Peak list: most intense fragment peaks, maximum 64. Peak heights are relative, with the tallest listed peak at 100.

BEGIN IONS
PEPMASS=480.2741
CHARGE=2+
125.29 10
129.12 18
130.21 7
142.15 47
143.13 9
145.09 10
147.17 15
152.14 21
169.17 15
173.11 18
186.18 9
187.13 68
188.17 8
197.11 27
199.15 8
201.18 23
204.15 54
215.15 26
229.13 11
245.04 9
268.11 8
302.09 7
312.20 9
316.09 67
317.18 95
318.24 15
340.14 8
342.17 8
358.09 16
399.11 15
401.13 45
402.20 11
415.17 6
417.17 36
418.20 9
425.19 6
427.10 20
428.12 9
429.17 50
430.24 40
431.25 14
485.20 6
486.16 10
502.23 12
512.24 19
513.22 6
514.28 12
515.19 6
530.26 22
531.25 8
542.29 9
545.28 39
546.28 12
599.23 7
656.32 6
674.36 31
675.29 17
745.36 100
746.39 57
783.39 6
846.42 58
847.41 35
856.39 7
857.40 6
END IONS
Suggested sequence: LTAEDILGK - secure, 99%
Modifications: none
Elemental formula: C42H74N10O15
Calculated monoisotopic mass: 958.5335 Da
Mass error: +0.1 ppm
Cleavages seen: 8 of 8
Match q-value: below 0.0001
Residues whose order the peaks leave open: none
Ions assigned: 129.12: y1-H2O, 147.17: y1, 186.18: y2-H2O, 187.13: a2, 197.11: b2-H2O, 204.15: y2, 215.15: b2, 268.11: b3-H2O, 317.18: y3, 415.17: b4, 430.24: y4, 431.25: y4 isotope, 502.23: a5, 512.24: b5-H2O, 530.26: b5, 531.25: b5 isotope, 545.28: y5, 546.28: y5 isotope, 656.32: y6-H2O, 674.36: y6, 675.29: y6 isotope, 745.36: y7, 746.39: y7 isotope, 846.42: y8, 847.41: y8 isotope

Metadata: Biological source: Trichodesmium erythraeum IMS101. Protein digestion was performed with trypsin. The instrument was Orbitrap Fusion. Fragments were measured at unit resolution, so match them within 0.5 m/z.